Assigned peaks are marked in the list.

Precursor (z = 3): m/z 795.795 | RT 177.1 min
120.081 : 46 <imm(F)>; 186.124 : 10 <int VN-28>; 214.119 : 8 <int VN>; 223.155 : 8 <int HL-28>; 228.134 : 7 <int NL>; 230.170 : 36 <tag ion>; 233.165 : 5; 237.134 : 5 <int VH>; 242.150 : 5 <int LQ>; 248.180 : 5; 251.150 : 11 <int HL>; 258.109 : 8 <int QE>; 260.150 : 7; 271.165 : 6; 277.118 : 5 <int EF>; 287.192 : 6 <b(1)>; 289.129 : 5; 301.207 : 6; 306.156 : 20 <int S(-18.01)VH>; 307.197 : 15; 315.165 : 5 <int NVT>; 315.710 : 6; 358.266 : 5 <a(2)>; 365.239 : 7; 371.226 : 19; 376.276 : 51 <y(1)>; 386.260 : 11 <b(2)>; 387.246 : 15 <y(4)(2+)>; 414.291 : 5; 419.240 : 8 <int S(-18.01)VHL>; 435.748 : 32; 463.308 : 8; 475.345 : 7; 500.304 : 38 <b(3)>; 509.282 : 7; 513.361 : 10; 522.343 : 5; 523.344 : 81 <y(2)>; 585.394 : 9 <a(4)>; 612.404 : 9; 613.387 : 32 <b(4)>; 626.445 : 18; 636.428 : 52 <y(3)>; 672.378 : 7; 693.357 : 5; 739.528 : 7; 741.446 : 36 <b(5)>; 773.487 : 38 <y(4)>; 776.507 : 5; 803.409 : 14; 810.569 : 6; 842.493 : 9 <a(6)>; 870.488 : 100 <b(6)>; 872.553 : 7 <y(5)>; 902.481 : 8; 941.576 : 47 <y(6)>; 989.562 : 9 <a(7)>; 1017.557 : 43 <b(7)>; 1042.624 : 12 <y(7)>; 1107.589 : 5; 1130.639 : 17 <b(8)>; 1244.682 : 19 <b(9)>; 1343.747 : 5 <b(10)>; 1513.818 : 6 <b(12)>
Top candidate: (+229.16)-GVNLQEFLNVTS(-18.01)VHLFK(+229.16)
Confidence: good
Intensity explained: 78%
Bonds covered: 16 of 16
Source protein: Coagulation factor XIII A chain (F13A1, P00488)
Order not fixed by the main ion series: none

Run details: This sample is of Homo sapiens origin. Experimental condition: material: lung tissue; clinical group: never-smoker lung adenocarcinoma without EGFR or ALK alteration; extract: tryptic peptides, high-pH reversed-phase fraction, global proteome; fraction: 11. Cleaved with trypsin. Tandem mass spectra were obtained on Q Exactive by means of HCD fragmentation.